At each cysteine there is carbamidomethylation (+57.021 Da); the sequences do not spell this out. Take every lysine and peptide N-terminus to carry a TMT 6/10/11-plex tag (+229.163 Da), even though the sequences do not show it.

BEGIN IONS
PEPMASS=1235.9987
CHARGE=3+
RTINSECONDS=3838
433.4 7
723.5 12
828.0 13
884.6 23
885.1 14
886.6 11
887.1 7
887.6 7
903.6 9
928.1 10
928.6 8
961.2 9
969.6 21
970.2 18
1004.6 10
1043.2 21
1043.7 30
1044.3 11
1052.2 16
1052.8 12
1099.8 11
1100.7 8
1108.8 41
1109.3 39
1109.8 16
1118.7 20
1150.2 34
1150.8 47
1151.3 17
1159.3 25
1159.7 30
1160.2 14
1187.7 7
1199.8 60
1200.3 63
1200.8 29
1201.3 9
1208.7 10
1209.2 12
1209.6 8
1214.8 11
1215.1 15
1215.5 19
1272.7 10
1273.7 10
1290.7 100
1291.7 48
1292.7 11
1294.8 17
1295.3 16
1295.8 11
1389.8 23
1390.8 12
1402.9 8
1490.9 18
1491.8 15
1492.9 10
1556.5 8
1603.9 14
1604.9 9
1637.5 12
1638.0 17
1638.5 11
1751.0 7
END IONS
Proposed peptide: TEVKPVATEQLLSTFLTVGN[Deamidated]NTCFYGK
Confidence: 85%
Theoretical neutral mass: 3704.9944 Da
Backbone bonds with an ion: 12 of 26
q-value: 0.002
Protein match: Glycosaminoglycan xylosylkinase (Fam20b, Q8VCS3)
Location: 174-200
Protein's organism: Mus musculus
Observed mass: 3704.974 Da
Order not shown by the fragments: T1-L11, G19-N20, C23-Y25, G26-K27
Fragment assignments:
433.4	y2
903.6	y5
1004.6	y6
1118.7	y7
1290.7	y9
1389.8	y10
1490.9	y11
1603.9	y12
1751.0	y13
828.0	b11^2
884.6	b12^2
928.1	b13^2
1052.2	b15^2
1108.8	b16^2
1159.3	b17^2
1209.2	b18^2
1294.8	b20^2
1637.5	b25^2
886.6	y5-17
1272.7	y9-18
1273.7	y9-17
961.2	y15-18^2
1043.2	b15-18^2
1099.8	b16-18^2
1150.2	b17-18^2
1199.8	b18-18^2
1291.7	y9 iso1
1390.8	y10 iso1
1491.8	y11 iso1
1604.9	y12 iso1

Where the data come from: The sample was obtained from Mus musculus. Recorded for this sample: material: cerebral cortex; time: adult; extract: N-glycopeptides (HILIC and multi-lectin enrichment, PNGase F deglycosylated); fraction: 15. The proteins were cleaved with trypsin. MS2 spectra: CID, acquired on Orbitrap Fusion Lumos. Fragments were measured at unit resolution, so match them within 0.5 m/z.